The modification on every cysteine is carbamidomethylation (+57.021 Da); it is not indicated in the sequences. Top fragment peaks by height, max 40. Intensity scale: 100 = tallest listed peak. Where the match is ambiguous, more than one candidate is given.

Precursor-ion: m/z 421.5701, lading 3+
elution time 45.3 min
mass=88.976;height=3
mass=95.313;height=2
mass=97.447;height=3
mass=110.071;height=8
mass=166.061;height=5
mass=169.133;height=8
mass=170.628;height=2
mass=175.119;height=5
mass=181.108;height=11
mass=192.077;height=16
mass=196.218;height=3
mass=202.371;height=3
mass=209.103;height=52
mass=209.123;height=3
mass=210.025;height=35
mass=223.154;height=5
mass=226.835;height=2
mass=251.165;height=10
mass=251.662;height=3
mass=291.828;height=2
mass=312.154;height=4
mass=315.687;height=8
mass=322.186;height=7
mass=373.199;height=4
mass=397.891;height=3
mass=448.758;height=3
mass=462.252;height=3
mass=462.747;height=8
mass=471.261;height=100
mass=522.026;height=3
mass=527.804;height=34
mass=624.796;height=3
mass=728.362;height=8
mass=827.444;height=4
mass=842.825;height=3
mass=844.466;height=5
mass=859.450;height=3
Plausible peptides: {"AHIPVDEVRAR": "99%"}
Formula: C54H91N19O16
Monoisotopic mass: 1261.6891 Da
Precursor mass error: -0.5 ppm
Explained intensity: 71%
Bonds covered: 8 of 10
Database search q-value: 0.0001
Measured neutral mass: 1261.688 Da
Residues the ladder does not order: V8-A10
Ions assigned: immonium H (110.071); y1 (175.119); a2 (181.108); b2 (209.103); y4 2+ (251.165); int PVD (312.154); y5 2+ (315.687); b3 (322.186); y6 2+ (373.199); y10 3+ (397.891); y8-H2O 2+ (462.252); y8-NH3 2+ (462.747); y8 2+ (471.261); y9 2+ (527.804); y6-NH3 (728.362); y7-NH3 (827.444); y7 (844.466)

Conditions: Organisms in this study: Leishmania tarentolae and Trypanosoma cruzi cruzi. The peptides come from proteins digested with trypsin. Measured on Q Exactive.